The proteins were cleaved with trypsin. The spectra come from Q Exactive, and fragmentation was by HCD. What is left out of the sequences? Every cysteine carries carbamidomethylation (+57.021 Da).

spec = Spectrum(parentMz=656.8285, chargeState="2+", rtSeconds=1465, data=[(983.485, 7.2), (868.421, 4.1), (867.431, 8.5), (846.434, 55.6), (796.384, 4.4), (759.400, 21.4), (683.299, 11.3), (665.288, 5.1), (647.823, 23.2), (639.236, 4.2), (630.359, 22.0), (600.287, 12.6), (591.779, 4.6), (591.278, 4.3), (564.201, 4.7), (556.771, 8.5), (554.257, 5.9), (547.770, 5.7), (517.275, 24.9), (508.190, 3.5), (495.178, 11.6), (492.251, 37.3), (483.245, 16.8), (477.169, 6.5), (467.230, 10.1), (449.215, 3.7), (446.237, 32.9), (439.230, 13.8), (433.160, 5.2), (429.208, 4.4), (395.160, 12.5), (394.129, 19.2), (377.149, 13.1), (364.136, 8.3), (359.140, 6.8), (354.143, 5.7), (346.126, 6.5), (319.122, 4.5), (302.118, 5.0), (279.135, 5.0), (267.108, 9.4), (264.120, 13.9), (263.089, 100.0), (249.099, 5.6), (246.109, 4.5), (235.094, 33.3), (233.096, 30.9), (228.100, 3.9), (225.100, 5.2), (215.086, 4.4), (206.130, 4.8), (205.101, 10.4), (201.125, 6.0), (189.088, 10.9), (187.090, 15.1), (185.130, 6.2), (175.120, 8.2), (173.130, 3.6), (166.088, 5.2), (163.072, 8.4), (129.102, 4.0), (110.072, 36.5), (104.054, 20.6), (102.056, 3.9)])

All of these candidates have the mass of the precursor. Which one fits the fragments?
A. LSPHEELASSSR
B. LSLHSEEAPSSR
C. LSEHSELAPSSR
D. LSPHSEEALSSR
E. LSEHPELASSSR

The answer is LSEHSELAPSSR, option C.

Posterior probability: 0.99
Fragment assignments: 846.434 is y8, 492.251 is y9++, 110.072 is immonium H, 446.237 is y4, 517.275 is y5, 647.823 is p-H2O++, 630.359 is y6, 759.400 is y7, 483.245 is y9-H2O++, 439.230 is a4, 600.287 is y11++, 683.299 is b6, 467.230 is b4, 267.108 is EH internal, 867.431 is b8, 556.771 is y10++, 175.120 is y1, 983.485 is y9, 185.130 is LA internal, 201.125 is b2, 554.257 is b5, 354.143 is SEH internal, 547.770 is y10-H2O++, 249.099 is EH-H2O internal, 225.100 is HS internal, 665.288 is b6-H2O, 591.779 is y11-NH3++, 429.208 is y4-NH3, 796.384 is b7, 591.278 is y11-H2O++, 102.056 is immonium E, 449.215 is b4-H2O, 173.130 is a2